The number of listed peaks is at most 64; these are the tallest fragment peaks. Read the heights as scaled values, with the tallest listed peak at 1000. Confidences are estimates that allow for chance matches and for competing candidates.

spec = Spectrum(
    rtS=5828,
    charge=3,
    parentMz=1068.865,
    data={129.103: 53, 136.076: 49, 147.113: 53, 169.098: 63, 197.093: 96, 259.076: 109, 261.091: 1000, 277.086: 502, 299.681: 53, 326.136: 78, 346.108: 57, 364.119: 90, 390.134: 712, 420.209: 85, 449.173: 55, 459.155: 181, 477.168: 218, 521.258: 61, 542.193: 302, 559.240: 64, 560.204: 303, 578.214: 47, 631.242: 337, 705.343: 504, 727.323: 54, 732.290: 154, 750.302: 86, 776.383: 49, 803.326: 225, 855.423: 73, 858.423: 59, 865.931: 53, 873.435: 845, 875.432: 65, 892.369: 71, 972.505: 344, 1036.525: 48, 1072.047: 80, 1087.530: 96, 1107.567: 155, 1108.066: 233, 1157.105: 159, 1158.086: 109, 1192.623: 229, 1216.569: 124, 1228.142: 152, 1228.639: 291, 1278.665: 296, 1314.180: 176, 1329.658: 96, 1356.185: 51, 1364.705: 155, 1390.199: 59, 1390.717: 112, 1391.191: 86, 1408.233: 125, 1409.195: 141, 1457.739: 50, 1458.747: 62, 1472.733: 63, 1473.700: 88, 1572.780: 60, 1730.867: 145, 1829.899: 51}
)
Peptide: (ac)-AM(ox)ESTATAAVAAELVSADKIEDVPAPSTSADK
Match probability: 99%
Mods: acetylation on the N-terminus and oxidation on M2; Molecular formula: C134H222N34O54S; Matched intensity: 89%; Source protein: Nuclear autoantigenic sperm protein (NASP, P49321); Precursor neutral mass: 3203.573 Da; Order not shown by the fragments: A1-M2, E13-L14, S16-A17, P26-S27, S29-D31
What each peak is:
147.113 y1
420.209 y4
521.258 y5
705.343 y7
776.383 y8
873.435 y9
972.505 y10
1087.530 y11
1216.569 y12
1329.658 y13
1457.739 y14
1572.780 y15
1730.867 y17
865.931 y17^2+
1829.899 y18
1036.525 y20^2+
1072.047 y21^2+
1107.567 y22^2+
1157.105 y23^2+
1192.623 y24^2+
1228.142 y25^2+
1278.665 y26^2+
1314.180 y27^2+
1364.705 y28^2+
1408.233 y29^2+
1472.733 y30^2+
261.091 b2
390.134 b3
477.168 b4
578.214 b5
750.302 b7
892.369 b9
129.103 y1-H2O
855.423 y9-H2O
1356.185 y28-NH3^2+
197.093 b2-CH4SO
326.136 b3-CH4SO
459.155 b4-H2O
560.204 b5-H2O
631.242 b6-H2O
732.290 b7-H2O
803.326 b8-H2O
449.173 a4
169.098 internal PA
259.076 internal M(ox)E-H2O
277.086 internal M(ox)E
346.108 internal M(ox)ES-H2O
364.119 internal M(ox)ES
559.240 internal PSTSAD
1108.066 y22^2+ M+1
1228.639 y25^2+ M+1
1458.747 y14 M+1

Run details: The sample comes from Homo sapiens. For digestion, trypsin was used. MS/MS on Q Exactive HF, fragmentation by HCD.